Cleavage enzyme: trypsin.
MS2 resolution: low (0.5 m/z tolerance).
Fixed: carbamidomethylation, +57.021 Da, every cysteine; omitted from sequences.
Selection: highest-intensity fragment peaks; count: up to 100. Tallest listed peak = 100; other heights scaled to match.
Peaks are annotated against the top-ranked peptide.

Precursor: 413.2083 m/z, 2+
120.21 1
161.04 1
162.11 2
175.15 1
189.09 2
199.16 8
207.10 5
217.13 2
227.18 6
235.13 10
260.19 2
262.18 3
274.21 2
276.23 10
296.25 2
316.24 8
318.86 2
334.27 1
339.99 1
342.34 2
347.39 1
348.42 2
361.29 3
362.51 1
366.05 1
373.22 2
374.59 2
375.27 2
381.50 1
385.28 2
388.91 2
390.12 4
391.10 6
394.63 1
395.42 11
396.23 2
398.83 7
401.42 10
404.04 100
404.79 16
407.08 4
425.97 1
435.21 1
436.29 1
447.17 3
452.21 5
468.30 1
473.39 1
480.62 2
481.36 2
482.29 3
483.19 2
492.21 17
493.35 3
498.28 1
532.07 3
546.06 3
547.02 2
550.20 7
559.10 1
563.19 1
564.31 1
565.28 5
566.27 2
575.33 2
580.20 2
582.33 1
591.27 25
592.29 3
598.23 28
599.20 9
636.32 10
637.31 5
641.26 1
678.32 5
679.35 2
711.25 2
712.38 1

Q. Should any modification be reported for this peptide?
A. No, none.

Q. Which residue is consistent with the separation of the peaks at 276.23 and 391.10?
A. Observed 114.87, residue mass 115.03, matched to aspartate (D).

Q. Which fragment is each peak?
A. a(2) at 207.10, b(2)-H2O at 217.13, b(2) at 235.13, y(2) at 276.23, b(3)-H2O at 316.24, y(3) at 391.10, prec-H2O^2 at 404.04, y(4) at 492.21, y(4) M+1 at 493.35, b(5) at 550.20, y(5) at 591.27, y(5) M+1 at 592.29, y(6) at 678.32, y(6) M+1 at 679.35

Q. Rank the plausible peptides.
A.
#1 FSVTDTR | 99%

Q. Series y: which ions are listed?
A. y2, y3, y4, y5 and y6.

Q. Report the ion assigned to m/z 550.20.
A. The ion observed at m/z 550.20 is b(5). It represents the first 5 residues (FSVTD), charge 1+.

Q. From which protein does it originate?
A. von Willebrand factor A domain-containing protein 7 (A0A8W8N557), residues 830 to 836; number of other genes with the same peptide: 1.